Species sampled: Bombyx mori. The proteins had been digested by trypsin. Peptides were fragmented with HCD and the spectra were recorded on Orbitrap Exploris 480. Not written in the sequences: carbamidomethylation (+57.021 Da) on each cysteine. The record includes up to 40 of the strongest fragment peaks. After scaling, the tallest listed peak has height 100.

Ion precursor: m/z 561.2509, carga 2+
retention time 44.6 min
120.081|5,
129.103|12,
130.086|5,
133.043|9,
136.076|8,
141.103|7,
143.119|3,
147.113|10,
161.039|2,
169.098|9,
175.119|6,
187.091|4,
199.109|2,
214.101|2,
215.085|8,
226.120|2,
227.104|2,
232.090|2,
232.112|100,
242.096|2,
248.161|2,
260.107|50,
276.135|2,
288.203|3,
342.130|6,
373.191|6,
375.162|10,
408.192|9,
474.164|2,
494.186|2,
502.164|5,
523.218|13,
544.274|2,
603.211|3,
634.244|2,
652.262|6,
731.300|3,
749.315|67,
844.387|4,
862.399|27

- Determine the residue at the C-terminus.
  Lysine, i.e. K.

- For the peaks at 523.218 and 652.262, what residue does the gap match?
  The difference is 129.044, which corresponds to glutamate (E), residue mass 129.043.

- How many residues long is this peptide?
  9 residues in total.

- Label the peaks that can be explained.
  147.11: y1, 248.16: y2, 408.19: y3, 523.22: y4, 652.26: y5, 749.32: y6, 375.16: y6^2+, 862.40: y7, 260.11: b2, 373.19: b3, 129.10: y1-H2O, 130.09: y1-NH3, 731.30: y6-H2O, 844.39: y7-H2O, 242.10: b2-H2O, 133.04: a1, 232.11: a2, 199.11: internal-PE-CO, 227.10: internal-PE, 342.13: internal-PED, 502.16: internal-PEDC, 603.21: internal-PEDCT

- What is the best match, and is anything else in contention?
  - CVLPEDCTK (prob. 0.99)

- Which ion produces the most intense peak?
  The ion observed at m/z 232.112 is a2. It represents the first 2 residues (CV), charge 1+, minus CO.

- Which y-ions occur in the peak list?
  y1, y2, y3, y4, y5, y6 and y7.